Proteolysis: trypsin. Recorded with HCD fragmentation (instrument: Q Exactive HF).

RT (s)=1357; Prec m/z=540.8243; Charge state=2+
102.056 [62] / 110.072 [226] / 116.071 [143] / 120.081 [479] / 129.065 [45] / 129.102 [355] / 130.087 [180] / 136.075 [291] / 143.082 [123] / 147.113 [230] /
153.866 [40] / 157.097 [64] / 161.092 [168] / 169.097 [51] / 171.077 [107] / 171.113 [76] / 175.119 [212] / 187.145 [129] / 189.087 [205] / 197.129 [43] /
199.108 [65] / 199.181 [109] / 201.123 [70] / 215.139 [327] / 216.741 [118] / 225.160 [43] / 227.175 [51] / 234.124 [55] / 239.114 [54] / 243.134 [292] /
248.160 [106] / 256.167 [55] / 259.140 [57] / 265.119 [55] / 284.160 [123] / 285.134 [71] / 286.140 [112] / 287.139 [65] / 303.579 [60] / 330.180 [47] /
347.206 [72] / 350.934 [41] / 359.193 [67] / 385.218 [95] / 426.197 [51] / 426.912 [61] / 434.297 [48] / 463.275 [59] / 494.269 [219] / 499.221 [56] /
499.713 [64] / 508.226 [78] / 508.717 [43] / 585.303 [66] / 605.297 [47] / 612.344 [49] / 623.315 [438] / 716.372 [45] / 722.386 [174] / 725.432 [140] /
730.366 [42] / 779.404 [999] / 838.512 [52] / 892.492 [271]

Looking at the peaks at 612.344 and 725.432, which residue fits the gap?
The step is 113.088; leucine or isoleucine (L/I) has residue mass 113.084 and matches it.

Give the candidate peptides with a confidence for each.
LEILNIHTK 0.98

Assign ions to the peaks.
147.113 [y1+]; 248.160 [y2+]; 385.218 [y3+]; 612.344 [y5+]; 725.432 [y6+]; 838.512 [y7+]; 243.134 [b2+]; 129.102 [y1-H2O+]; 130.087 [y1-NH3+]; 215.139 [a2+]; 102.056 [imm(E)]; 110.072 [imm(H)]

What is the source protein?
Transitional endoplasmic reticulum ATPase (H312_01968, A0A059F104), residues 381 to 389.

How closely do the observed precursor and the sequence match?
Error +0.1 ppm vs. calculated m/z 540.8242.

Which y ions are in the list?
y1, y2, y3, y5, y6 and y7.

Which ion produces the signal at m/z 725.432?
The ion y6+ gives the peak at m/z 725.432; it corresponds to the last 6 residues (LNIHTK), charge 1+.